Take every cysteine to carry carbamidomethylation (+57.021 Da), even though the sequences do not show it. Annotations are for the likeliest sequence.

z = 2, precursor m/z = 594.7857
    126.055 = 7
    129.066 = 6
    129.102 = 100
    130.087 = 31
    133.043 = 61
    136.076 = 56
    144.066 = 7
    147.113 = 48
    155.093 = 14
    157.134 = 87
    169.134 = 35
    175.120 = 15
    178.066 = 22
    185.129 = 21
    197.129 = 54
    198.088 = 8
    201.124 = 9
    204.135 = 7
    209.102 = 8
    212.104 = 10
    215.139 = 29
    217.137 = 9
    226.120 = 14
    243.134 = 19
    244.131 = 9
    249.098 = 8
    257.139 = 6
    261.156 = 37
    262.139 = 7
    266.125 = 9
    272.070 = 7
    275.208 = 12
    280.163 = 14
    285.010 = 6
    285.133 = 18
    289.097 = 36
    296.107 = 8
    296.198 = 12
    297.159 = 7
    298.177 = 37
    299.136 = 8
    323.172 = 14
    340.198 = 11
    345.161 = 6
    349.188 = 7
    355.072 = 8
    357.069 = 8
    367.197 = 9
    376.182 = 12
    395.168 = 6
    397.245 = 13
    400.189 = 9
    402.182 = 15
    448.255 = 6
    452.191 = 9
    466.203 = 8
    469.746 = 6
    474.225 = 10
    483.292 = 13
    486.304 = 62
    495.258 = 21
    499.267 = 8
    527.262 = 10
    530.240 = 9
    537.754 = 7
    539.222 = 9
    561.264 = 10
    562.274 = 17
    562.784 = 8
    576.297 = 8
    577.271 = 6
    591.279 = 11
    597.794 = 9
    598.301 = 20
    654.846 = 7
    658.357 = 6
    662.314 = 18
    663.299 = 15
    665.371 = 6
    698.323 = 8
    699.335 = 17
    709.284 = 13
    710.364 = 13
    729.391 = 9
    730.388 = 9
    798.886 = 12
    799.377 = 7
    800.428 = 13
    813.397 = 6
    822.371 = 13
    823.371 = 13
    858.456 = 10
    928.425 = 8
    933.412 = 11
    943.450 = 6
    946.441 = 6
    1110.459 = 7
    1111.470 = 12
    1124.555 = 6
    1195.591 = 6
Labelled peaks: y1-H2O (129.102) | y1-NH3 (130.087) | y1 (147.113) | a2 (215.139) | b2 (243.134) | y2-NH3 (244.131) | y2 (261.156) | y3 (376.182) | y7 2+ (400.189) | a4 (499.267) | b4 (527.262) | y5 (591.279) | b5 (598.301) | y6 (662.314) | y7 (799.377) | b7 (813.397) | b8 (928.425) | y8 (946.441)
Ranking:
- LEFHATNDNK	very high
Theoretical neutral mass: 1187.5571 Da | Error: -0.2 ppm | Measured neutral mass: 1187.557 Da

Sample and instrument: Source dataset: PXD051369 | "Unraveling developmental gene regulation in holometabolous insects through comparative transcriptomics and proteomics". Sample: Bombyx mori. Recorded for this sample: material: whole animal; time: egg, freshly laid (white); stage: egg. The digest was prepared with trypsin. Setup: Orbitrap Exploris 480, HCD.